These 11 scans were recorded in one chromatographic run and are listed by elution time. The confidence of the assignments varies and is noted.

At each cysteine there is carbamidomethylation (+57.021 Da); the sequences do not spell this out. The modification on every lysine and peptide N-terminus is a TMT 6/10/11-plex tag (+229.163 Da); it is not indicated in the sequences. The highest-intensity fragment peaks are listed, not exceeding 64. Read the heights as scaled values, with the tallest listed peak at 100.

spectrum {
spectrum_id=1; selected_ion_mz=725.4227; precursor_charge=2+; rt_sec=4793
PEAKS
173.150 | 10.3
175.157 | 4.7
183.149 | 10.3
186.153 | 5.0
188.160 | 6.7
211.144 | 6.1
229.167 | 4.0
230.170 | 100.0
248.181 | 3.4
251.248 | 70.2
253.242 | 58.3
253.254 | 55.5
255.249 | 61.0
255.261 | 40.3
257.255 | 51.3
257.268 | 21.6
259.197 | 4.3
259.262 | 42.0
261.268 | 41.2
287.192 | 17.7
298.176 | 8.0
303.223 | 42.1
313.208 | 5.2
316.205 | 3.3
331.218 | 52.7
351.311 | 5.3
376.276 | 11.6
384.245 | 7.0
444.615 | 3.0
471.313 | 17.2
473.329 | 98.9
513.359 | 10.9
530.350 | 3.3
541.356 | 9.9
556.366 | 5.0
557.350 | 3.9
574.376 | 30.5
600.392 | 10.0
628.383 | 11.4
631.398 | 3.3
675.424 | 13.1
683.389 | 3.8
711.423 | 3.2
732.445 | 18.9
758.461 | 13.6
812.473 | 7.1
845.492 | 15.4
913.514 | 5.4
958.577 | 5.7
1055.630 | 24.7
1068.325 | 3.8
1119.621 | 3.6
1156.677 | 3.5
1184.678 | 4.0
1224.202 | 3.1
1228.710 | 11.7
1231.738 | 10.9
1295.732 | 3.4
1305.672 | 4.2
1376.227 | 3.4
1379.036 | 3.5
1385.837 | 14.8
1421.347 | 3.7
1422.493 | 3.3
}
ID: TPLSM(+15.99)TTPK
P(correct): 99%
Fragment annotation: 230.170: intact tag, 298.176: int(PLS), 303.223: a1, 331.218: b1, 376.276: y1, 473.329: y2, 513.359: a3, 541.356: b3, 556.366: y3-18, 557.350: y3-17, 574.376: y3, 600.392: a4, 628.383: b4, 675.424: y4, 711.423: b5-64, 758.461: y5-64, 812.473: b6-64, 845.492: y6-64, 913.514: b7-64, 958.577: y7-64, 1055.630: y8-64, 1119.621: y8

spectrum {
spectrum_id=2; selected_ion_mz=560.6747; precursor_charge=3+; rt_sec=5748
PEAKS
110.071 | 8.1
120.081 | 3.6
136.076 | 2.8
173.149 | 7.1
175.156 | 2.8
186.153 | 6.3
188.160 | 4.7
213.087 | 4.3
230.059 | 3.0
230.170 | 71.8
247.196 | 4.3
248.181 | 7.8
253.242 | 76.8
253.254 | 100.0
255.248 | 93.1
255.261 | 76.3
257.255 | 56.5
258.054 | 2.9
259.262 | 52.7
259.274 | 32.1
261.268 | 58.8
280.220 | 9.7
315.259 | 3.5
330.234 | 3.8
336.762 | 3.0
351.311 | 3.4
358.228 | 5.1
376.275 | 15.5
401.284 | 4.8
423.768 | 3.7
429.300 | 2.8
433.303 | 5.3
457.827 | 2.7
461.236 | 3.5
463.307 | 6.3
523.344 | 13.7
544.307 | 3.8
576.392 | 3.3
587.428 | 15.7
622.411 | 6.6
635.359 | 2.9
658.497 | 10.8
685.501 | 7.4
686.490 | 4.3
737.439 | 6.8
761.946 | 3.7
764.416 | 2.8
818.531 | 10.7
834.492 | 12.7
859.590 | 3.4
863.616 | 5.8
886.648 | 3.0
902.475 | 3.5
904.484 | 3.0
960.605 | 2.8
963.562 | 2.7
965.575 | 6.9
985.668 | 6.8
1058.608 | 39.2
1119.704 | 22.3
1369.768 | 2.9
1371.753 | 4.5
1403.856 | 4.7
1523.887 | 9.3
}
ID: KVCPDVFK
P(correct): 90%
Fragment annotation: 120.081: immonium F, 230.170: intact tag, 376.275: y1, 423.768: b3(2+), 523.344: y2, 587.428: b1, 622.411: y3, 658.497: a2, 686.490: b2, 737.439: y4, 818.531: a3, 834.492: y5, 1058.608: b5

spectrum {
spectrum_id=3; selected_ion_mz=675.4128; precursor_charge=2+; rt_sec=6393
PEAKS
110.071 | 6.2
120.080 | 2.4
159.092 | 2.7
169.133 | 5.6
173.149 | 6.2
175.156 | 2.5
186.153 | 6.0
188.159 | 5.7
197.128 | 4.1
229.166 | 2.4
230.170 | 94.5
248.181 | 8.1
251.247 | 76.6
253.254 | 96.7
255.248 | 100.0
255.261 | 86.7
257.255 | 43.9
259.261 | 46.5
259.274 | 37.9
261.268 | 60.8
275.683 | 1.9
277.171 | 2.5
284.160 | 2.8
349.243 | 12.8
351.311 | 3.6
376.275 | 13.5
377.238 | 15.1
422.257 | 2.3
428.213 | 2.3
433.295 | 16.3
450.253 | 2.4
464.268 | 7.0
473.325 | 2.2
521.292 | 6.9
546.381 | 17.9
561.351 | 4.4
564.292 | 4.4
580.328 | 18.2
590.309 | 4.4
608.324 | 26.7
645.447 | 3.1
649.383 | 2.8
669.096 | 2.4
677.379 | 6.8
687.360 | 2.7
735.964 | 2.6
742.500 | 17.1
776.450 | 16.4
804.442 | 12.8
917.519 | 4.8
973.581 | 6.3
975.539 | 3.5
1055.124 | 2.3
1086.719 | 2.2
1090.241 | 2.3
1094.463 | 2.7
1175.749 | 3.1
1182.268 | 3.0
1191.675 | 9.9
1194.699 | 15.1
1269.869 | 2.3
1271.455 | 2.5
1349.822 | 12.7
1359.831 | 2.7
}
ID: FSGSPVIGK
P(correct): 99%
Fragment annotation: 120.080: immonium F, 230.170: intact tag, 349.243: a1, 376.275: y1, 377.238: b1, 433.295: y2, 464.268: b2, 521.292: b3, 546.381: y3, 580.328: a4, 590.309: b4-18, 608.324: b4, 645.447: y4, 687.360: b5-18, 742.500: y5, 776.450: a6, 804.442: b6, 917.519: b7, 973.581: y8, 1349.822: prec

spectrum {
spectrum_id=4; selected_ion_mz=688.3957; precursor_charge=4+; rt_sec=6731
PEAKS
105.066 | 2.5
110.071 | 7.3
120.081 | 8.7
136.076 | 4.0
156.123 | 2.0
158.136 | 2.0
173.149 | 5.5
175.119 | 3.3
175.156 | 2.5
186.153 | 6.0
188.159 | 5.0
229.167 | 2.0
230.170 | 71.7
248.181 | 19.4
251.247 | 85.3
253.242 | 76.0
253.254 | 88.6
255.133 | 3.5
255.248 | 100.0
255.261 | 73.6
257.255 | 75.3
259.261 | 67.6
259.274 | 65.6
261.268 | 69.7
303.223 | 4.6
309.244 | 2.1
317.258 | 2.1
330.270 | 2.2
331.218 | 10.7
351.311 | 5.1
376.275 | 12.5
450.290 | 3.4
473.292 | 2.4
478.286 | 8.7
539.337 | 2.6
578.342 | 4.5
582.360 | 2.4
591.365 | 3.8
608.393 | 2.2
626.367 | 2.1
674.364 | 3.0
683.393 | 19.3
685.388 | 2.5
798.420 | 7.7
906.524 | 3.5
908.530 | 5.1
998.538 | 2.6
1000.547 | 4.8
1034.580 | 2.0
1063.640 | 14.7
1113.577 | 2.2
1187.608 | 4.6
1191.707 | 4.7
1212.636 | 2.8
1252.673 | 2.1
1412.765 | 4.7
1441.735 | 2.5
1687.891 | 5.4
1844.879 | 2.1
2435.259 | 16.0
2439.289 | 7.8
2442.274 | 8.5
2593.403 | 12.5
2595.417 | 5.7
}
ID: TFLKDQFAADKDGSYK
P(correct): 90%
Fragment annotation: 120.081: immonium F, 136.076: immonium Y, 230.170: intact tag, 303.223: a1, 331.218: b1, 376.275: y1, 450.290: a2, 478.286: b2, 539.337: y2, 578.342: y6(2+), 591.365: b3, 626.367: y3, 683.393: y4, 798.420: y5, 1034.580: b12(2+), 1063.640: b5, 1191.707: b6, 1252.673: y7-18, 1412.765: y9, 1687.891: y11

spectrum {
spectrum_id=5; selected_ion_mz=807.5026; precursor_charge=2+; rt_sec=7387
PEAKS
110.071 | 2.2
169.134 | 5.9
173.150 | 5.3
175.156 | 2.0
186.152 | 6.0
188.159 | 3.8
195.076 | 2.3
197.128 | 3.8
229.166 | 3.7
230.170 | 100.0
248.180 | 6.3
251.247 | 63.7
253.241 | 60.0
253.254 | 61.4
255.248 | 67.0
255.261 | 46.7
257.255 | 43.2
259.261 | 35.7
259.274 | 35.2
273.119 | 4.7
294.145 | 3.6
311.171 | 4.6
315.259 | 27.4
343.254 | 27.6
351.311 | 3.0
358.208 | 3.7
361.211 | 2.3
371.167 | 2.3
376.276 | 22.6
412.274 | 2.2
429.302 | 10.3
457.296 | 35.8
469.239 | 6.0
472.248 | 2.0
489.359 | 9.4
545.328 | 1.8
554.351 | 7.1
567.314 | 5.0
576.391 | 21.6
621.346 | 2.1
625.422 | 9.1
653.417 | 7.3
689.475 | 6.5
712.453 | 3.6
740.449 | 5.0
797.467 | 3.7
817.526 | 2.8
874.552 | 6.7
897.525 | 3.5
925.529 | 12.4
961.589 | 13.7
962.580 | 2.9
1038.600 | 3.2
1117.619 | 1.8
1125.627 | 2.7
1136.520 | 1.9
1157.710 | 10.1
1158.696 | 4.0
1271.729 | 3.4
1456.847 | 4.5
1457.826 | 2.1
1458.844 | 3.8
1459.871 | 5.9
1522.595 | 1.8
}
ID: LNPVSGQISLK
P(correct): 99%
Fragment annotation: 230.170: intact tag, 273.119: int(SGQ), 311.171: int(NPV), 315.259: a1, 343.254: b1, 376.276: y1, 429.302: a2, 457.296: b2, 469.239: int(PVSGQ), 489.359: y2, 554.351: b3, 576.391: y3, 625.422: a4, 653.417: b4, 689.475: y4, 712.453: a5, 740.449: b5, 797.467: b6, 817.526: y5, 874.552: y6, 925.529: b7, 961.589: y7, 1157.710: y9

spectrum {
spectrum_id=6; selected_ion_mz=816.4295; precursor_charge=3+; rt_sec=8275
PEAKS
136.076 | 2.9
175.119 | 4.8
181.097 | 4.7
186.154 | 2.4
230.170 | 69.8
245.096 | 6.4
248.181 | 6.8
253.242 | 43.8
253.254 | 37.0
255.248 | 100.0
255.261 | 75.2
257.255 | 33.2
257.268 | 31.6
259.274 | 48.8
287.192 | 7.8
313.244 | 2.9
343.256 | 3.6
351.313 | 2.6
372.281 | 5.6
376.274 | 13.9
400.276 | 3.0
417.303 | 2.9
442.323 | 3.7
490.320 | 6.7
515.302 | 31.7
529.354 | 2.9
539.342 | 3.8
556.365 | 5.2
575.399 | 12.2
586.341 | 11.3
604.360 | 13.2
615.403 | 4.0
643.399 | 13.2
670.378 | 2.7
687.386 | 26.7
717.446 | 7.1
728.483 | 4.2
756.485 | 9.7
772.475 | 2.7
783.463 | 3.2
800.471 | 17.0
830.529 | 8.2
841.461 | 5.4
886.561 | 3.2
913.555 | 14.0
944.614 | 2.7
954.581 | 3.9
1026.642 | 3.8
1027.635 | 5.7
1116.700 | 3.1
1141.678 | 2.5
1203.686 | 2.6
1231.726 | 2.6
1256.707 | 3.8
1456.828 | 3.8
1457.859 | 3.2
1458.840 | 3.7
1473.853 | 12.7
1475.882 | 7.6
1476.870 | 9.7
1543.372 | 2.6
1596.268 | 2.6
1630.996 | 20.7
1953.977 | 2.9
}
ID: LVNSLPTPMYNM(+15.99)GSSAYK
P(correct): 55%
Other contenders: LVNSLPTPM(+15.99)YNMGSSAYK (prob. 35%)
Positional isomers that this scan does not fully resolve.
Fragment annotation (first sequence): 136.076: immonium Y, 230.170: intact tag, 343.256: b1, 376.274: y1, 442.323: b2, 539.342: y2, 556.365: b3, 615.403: a4, 643.399: b4, 728.483: a5, 756.485: b5, 841.461: y6, 954.581: b7
Likely also present: GLDATILLNNK, 2+, precursor 815.50. Ions: 400.276: b2, 490.320: y2, 515.302: b3, 586.341: b4, 604.360: y3, 687.386: b5, 717.446: y4, 800.471: b6, 830.529: y5, 913.555: b7, 1026.642: b8

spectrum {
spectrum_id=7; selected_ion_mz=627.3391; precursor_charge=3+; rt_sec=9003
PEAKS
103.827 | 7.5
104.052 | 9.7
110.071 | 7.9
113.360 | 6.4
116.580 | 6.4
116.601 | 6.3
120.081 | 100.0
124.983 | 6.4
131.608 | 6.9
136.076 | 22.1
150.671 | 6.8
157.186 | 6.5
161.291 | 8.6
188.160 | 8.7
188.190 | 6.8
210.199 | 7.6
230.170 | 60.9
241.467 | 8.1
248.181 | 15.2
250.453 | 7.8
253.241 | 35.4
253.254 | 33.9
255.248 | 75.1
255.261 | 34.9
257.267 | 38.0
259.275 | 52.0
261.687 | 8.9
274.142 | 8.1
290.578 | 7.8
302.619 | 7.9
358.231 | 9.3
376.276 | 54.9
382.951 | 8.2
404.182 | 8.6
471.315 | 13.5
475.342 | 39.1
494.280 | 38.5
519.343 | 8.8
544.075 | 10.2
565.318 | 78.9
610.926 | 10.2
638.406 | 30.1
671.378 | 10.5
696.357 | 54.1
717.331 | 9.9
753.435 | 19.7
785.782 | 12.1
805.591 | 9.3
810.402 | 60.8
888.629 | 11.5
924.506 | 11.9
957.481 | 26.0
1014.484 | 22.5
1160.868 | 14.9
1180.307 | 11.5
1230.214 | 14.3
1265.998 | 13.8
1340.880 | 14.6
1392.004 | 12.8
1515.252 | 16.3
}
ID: TYAMNFGLDYVK
P(correct): 99%
Fragment annotation: 104.052: immonium M, 120.081: immonium F, 136.076: immonium Y, 230.170: intact tag, 376.276: y1, 475.342: y2, 494.280: b2, 565.318: b3, 638.406: y3, 696.357: b4, 753.435: y4, 810.402: b5, 1014.484: b7

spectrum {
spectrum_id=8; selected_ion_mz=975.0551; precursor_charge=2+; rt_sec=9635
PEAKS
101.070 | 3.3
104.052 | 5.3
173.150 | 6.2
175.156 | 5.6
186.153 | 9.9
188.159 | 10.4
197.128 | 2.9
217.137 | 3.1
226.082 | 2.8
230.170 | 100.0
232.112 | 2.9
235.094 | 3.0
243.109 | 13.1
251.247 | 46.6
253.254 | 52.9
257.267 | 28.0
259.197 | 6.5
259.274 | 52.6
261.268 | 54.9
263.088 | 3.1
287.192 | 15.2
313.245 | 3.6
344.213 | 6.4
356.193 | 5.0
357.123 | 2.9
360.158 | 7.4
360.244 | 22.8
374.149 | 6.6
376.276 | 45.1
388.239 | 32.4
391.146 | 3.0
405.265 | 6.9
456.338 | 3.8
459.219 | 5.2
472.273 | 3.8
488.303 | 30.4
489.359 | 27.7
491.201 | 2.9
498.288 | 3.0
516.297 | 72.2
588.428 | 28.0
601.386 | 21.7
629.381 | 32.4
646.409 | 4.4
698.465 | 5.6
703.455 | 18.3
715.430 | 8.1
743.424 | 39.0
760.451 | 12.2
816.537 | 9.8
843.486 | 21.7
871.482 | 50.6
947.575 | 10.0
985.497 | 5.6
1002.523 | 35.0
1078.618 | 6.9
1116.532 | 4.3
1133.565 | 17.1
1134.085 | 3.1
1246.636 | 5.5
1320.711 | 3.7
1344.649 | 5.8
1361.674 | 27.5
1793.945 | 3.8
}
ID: GTQLNQMMIDVLK
P(correct): 99%
Fragment annotation: 101.070: immonium Q, 104.052: immonium M, 230.170: intact tag, 235.094: int(MM-28), 243.109: int(NQ), 259.197: a1, 263.088: int(MM), 287.192: b1, 356.193: int(QLN), 360.158: int(MID), 360.244: a2, 374.149: int(NQM), 376.276: y1, 388.239: b2, 391.146: int(QMM), 488.303: a3, 489.359: y2, 491.201: int(MMID), 498.288: b3-18, 516.297: b3, 588.428: y3, 601.386: a4, 629.381: b4, 703.455: y4, 715.430: a5, 743.424: b5, 816.537: y5, 843.486: a6, 871.482: b6, 947.575: y6, 985.497: b7-17, 1002.523: b7, 1078.618: y7, 1116.532: b8-17, 1133.565: b8, 1246.636: b9, 1320.711: y9, 1344.649: b10-17, 1361.674: b10

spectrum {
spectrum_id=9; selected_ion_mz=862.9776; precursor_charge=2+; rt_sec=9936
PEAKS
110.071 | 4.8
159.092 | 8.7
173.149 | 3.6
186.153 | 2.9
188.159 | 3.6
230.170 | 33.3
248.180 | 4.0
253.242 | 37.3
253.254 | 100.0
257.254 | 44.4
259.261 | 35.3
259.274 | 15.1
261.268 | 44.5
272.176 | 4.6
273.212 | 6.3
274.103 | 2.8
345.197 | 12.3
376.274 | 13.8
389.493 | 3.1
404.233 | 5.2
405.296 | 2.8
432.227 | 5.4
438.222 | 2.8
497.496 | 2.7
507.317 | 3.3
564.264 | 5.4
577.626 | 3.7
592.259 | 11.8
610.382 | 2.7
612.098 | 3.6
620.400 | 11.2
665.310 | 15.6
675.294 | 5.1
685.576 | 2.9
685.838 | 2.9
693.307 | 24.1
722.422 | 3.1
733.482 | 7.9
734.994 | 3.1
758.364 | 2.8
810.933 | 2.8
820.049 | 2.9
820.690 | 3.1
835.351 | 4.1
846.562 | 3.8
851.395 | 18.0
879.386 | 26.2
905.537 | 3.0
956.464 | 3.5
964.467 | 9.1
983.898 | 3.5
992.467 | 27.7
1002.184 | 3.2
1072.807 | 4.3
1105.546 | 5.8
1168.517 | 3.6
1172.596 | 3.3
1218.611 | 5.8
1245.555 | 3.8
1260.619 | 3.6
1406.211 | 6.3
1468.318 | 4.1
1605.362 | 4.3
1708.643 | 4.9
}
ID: DSCTWLILMK
P(correct): 99%
Fragment annotation: 159.092: immonium W, 230.170: intact tag, 345.197: b1, 376.274: y1, 404.233: a2, 432.227: b2, 507.317: y2, 564.264: a3, 592.259: b3, 620.400: y3, 665.310: a4, 675.294: b4-18, 693.307: b4, 733.482: y4, 846.562: y5, 851.395: a5, 879.386: b5, 992.467: b6, 1105.546: b7

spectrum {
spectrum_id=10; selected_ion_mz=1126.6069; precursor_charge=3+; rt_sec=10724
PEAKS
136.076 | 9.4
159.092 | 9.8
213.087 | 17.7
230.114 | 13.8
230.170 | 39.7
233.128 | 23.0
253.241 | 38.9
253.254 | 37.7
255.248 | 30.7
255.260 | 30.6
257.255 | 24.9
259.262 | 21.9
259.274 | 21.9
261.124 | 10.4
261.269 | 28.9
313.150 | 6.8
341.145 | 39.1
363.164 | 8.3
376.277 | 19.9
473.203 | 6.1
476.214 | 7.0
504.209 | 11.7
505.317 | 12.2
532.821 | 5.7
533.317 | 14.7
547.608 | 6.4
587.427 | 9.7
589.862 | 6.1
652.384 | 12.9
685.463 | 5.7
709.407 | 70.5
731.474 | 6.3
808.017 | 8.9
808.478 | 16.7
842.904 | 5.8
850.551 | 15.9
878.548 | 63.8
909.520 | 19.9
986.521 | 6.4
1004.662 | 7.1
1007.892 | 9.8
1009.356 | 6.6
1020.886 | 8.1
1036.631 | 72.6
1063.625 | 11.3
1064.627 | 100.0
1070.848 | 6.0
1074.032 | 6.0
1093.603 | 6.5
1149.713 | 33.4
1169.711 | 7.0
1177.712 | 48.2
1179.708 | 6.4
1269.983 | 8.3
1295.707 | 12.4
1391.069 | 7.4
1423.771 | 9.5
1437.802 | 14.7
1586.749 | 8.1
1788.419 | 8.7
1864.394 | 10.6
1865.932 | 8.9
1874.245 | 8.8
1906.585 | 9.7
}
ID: KGSFWIPYPDQYAASALDTVGFEK
P(correct): 99%
Fragment annotation: 136.076: immonium Y, 159.092: immonium W, 230.114: int(AAS), 230.170: intact tag, 341.145: int(PDQ), 363.164: int(QYA), 376.277: y1, 473.203: int(PYPD), 504.209: int(YPDQ), 505.317: y2, 532.821: b5(2+), 587.427: b1, 652.384: y3, 709.407: y4, 731.474: b3, 808.478: y5, 850.551: a4, 878.548: b4, 909.520: y6, 1036.631: a5, 1064.627: b5, 1149.713: a6, 1177.712: b6, 1295.707: y10

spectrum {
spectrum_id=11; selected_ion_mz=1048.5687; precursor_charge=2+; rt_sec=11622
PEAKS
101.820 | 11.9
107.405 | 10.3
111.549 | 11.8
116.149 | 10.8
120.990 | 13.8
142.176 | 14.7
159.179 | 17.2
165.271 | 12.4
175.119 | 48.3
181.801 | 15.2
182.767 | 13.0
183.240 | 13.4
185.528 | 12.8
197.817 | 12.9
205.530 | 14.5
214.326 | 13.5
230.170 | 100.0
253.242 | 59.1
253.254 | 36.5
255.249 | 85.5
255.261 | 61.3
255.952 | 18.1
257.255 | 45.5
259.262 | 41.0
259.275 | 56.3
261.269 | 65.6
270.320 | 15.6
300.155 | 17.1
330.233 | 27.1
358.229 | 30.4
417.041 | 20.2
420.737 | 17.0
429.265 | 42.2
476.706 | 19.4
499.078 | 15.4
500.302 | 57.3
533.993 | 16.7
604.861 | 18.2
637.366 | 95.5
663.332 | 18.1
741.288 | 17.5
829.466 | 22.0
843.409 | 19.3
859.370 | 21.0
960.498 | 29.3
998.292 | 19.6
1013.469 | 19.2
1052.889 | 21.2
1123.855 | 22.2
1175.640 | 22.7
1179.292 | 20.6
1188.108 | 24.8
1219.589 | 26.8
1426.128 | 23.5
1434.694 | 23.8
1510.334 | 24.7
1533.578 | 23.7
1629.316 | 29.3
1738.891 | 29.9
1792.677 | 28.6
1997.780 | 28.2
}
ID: QAALDTMVTALDSYVIR
P(correct): 90%
Fragment annotation: 175.119: y1, 230.170: intact tag, 300.155: int(ALD), 330.233: a1, 358.229: b1, 429.265: b2, 500.302: b3, 637.366: y5, 829.466: b6, 960.498: b7, 1738.891: y16

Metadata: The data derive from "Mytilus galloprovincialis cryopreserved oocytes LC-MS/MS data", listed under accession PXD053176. Sample origin: Mytilus galloprovincialis. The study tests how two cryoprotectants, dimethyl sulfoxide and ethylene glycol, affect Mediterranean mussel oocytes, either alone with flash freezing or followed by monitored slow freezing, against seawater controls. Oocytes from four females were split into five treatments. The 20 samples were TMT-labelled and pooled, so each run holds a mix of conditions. Sample conditions: material: oocytes; multiplexed conditions: seawater control, DMSO 1.5 M, ethylene glycol 1.5 M, each cryoprotectant with flash freezing or monitored slow freezing; fraction: 7. Digestion of the proteins employed trypsin. Run on LTQ Orbitrap Elite.